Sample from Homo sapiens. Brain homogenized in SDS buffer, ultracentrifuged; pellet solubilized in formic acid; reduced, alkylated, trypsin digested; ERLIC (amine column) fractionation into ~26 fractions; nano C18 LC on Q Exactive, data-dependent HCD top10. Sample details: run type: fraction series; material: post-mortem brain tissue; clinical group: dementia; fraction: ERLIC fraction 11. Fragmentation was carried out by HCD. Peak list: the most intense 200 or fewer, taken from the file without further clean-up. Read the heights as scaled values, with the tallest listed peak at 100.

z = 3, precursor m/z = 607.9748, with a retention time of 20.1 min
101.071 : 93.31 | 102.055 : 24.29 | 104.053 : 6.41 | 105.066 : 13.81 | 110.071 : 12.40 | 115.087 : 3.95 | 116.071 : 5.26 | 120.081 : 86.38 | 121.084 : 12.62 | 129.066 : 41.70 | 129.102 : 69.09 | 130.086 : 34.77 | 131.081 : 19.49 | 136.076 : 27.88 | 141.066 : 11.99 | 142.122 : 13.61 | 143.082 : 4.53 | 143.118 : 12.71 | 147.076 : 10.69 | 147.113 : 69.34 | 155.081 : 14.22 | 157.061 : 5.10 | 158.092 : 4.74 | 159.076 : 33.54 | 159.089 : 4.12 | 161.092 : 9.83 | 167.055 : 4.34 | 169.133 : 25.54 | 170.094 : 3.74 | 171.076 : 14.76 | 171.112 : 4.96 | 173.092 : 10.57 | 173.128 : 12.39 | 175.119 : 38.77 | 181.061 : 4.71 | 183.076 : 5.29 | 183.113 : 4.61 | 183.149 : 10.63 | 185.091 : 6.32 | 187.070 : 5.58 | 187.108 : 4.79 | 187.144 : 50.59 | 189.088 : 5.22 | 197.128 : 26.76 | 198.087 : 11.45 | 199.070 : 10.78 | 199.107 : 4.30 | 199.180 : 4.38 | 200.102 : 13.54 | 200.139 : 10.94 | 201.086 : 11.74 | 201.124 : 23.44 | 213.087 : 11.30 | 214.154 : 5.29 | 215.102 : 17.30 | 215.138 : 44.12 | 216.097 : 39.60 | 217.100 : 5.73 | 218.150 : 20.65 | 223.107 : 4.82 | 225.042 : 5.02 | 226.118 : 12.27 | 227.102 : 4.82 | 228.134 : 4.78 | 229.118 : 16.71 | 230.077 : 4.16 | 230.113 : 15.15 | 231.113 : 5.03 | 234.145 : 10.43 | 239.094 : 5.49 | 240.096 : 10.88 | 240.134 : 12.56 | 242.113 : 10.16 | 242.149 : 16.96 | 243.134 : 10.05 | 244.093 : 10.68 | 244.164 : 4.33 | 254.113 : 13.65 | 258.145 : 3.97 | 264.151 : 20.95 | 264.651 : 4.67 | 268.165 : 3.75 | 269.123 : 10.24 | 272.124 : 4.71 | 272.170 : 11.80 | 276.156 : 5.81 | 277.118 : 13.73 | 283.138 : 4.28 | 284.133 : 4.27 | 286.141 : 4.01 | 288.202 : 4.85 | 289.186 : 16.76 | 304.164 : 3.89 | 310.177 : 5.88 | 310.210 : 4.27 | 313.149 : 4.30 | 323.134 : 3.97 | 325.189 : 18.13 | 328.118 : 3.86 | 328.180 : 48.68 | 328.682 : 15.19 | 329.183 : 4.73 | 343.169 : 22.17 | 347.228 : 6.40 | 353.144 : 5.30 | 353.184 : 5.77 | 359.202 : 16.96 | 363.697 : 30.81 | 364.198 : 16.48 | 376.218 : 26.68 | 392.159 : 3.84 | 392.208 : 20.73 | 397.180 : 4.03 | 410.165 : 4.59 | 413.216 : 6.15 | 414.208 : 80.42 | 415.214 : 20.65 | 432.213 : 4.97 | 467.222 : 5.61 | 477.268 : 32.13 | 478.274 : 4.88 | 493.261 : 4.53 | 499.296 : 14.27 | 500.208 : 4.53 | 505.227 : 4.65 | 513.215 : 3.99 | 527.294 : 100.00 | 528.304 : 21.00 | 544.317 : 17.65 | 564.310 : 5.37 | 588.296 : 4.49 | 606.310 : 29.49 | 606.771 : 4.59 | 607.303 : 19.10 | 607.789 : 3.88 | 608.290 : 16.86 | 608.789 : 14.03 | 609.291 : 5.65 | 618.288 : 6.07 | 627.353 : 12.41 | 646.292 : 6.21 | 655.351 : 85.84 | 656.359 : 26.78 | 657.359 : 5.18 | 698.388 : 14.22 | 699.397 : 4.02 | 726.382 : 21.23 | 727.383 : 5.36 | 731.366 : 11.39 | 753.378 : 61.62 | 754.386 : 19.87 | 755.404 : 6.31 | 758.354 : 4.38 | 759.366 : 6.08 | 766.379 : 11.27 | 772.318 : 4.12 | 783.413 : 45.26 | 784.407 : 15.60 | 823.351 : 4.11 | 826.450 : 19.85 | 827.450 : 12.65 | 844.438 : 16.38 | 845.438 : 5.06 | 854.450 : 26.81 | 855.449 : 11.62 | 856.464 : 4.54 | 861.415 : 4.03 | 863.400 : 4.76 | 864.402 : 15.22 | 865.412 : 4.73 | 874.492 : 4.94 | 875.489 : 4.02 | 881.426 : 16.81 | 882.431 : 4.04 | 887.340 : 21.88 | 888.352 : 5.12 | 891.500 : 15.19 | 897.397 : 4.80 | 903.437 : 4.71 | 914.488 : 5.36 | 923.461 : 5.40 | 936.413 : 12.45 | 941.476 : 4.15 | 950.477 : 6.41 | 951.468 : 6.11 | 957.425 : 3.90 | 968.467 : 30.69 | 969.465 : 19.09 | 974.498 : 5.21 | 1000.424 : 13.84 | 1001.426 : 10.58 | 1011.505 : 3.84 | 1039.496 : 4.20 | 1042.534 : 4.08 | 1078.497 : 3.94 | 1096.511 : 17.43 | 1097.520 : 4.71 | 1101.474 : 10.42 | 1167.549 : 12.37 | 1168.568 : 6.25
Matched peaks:
147.113: y1 +K
218.150: y2 +A
289.186: y3 +A
376.218: y4 +S
477.268: y5 +T
606.310: y6 +E
753.378: y7 +F
881.426: y8 +Q
968.467: y9 +S
1039.496: y10 +A
1096.511: y11 +G
1167.549: y12 +A
343.169: b3 +RAD
414.208: b4 +A
527.294: b5 +L
264.151: b5++
655.351: b6 +Q
328.180: b6++
726.382: b7 +A
363.697: b7++
783.413: b8 +G
392.208: b8++
854.450: b9 +A
941.476: b10 +S
129.102: y1-H2O
130.086: y1-NH3
200.139: y2-H2O
201.124: y2-NH3
588.296: y6-H2O
864.402: y8-NH3
432.213: y8-H2O++
1078.497: y11-H2O
731.366: y15-H2O++
397.180: b4-NH3
766.379: b8-NH3
923.461: b10-H2O
758.354: b15-H2O++
499.296: a5
627.353: a6
826.450: a9
115.087: int. AA-CO
129.066: int. AG
131.081: int. AS-CO
141.066: int. AS-H2O
143.082: int. AA
159.076: int. AS
161.092: int. TS-CO
171.076: int. TS-H2O
187.070: int. AD
189.088: int. TS
198.087: int. SQ-H2O
200.102: int. QA
214.154: int. LQ-CO
216.097: int. SQ
230.113: int. SAA
242.149: int. LQ
277.118: int. FE
101.071: immonium Q
102.055: immonium E
120.081: immonium F
121.084: immonium F iso1
217.100: int. SQ iso1
264.651: b5++ iso1
328.682: b6++ iso1
329.183: b6++ iso2
364.198: b7++ iso1
415.214: b4 iso1
478.274: y5 iso1
656.359: b6 iso1
657.359: b6 iso2
727.383: b7 iso1
754.386: y7 iso1
827.450: a9 iso1
855.449: b9 iso1
865.412: y8-NH3 iso1
882.431: y8 iso1
969.465: y9 iso1
1097.520: y11 iso1
Assignment: RADALQAGASQFETSAAK
Conf.: 99%
Alternative assignments: -
Mods: none | Molecular formula: C76H124N24O28 | Calculated mass: 1820.9017 Da | Error: +0.5 ppm | Matched intensity: 61% | Bond coverage: 15 of 17 | Order not fixed by the main ion series: R1-D3